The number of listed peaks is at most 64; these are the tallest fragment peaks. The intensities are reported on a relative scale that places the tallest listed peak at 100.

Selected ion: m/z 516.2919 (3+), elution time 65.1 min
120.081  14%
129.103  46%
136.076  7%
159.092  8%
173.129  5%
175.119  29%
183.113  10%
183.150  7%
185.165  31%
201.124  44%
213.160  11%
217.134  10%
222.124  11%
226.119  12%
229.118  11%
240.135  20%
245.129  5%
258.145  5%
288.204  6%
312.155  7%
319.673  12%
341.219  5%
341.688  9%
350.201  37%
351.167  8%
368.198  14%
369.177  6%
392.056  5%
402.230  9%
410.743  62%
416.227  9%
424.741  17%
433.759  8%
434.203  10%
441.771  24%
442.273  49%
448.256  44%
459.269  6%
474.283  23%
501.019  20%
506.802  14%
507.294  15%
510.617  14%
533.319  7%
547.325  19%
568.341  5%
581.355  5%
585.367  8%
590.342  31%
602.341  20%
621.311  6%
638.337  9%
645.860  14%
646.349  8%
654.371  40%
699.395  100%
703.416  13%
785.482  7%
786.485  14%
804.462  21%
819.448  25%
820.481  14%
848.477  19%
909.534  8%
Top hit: [Gln->pyro-Glu]-QKQNRPIPQWIR - 99%
Mods: cyclisation to pyroglutamate on the N-terminus
Molecular formula: C70H111N23O17
Calculated monoisotopic mass: 1545.8528 Da
Precursor error: +0.7 ppm
Bonds covered: 9 of 11
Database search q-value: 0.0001
Peaks accounted for: 699.395: y5, 654.371: y10^2, 350.201: y5^2, 590.342: y9^2, 175.119: y1, 474.283: y3, 240.135: b2, 602.341: y4, 848.477: b7, 424.741: b7^2, 645.860: y10-NH3^2, 510.617: parent-NH3^3, 820.481: a7, 319.673: b5^2, 226.119: internal-PQ, 222.124: b2-H2O, 638.337: b5, 416.227: b7-NH3^2, 341.688: y5-NH3^2, 909.534: y7, 351.167: b3-NH3, 159.092: W immonium, 533.319: y8^2, 288.204: y2, 621.311: b5-NH3

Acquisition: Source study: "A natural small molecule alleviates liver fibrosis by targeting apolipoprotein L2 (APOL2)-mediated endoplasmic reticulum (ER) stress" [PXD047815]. Sample organism: Homo sapiens. Nondenaturing lysis with protease/phosphatase inhibitors; anti-APOL2 immunoprecipitation with Protein A/G magnetic beads (IgG control); elution, 10% SDS-PAGE, in-gel digestion; LC-MS/MS on Q Exactive. Experimental condition: strain: LX-2; material: cell lysate; treatment: TGF-β1. Digestion of the proteins employed trypsin. These are HCD spectra acquired on Q Exactive.